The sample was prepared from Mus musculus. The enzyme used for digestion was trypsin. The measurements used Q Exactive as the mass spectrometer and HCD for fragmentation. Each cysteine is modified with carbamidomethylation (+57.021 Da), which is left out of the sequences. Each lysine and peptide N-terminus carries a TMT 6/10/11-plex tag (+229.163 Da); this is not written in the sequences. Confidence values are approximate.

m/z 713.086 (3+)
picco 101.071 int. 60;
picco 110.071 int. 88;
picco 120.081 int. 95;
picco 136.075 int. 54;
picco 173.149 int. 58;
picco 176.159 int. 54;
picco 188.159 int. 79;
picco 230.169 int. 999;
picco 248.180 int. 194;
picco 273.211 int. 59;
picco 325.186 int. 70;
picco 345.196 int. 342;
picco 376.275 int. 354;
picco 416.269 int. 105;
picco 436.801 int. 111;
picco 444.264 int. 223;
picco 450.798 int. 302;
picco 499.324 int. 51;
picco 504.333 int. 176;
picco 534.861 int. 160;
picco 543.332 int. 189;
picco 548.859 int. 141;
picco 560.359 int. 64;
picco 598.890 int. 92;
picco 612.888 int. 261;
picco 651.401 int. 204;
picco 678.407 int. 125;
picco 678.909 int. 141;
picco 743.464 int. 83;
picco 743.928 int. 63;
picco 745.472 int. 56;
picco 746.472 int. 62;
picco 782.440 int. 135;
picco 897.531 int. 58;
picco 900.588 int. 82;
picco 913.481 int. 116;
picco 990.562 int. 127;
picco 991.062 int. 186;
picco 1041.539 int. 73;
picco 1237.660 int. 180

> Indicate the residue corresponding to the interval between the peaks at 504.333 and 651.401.
Spacing 147.068 -> phenylalanine (F), residue mass 147.068.

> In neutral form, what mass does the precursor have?
The expression (m/z − 1.00728) × 3 evaluates to 2136.236 Da.

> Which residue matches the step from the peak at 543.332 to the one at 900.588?
With a residue mass of 357.258, lysine (K) with a TMT 6/10/11-plex tag matches the gap of 357.256.

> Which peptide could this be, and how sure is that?
DVVKPVQMMFQK
ID confidence: 99%

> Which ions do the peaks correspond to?
- 101.071: immonium Q
- 120.081: immonium F
- 230.169: intact tag
- 325.186: PVQ internal
- 345.196: b(1)
- 376.275: y(1)
- 416.269: a(2)
- 444.264: b(2)
- 450.798: b(4)++
- 499.324: b(5)++
- 504.333: y(2)
- 543.332: b(3)
- 548.859: b(6)++
- 612.888: b(7)++
- 651.401: y(3)
- 678.407: b(8)++
- 678.909: b(8)++ isotope
- 743.928: b(9)++
- 782.440: y(4)
- 900.588: b(4)
- 913.481: y(5)
- 1041.539: y(6)
- 1237.660: y(8)

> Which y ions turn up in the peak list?
y1, y2, y3, y4, y5, y6 and y8.

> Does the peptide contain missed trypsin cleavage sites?
Zero.

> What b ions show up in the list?
b1, b2, b3, b4, b5, b6, b7, b8 and b9.

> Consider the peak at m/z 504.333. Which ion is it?
m/z 504.333, ion y(2), the last 2 residues (QK), charge 1+.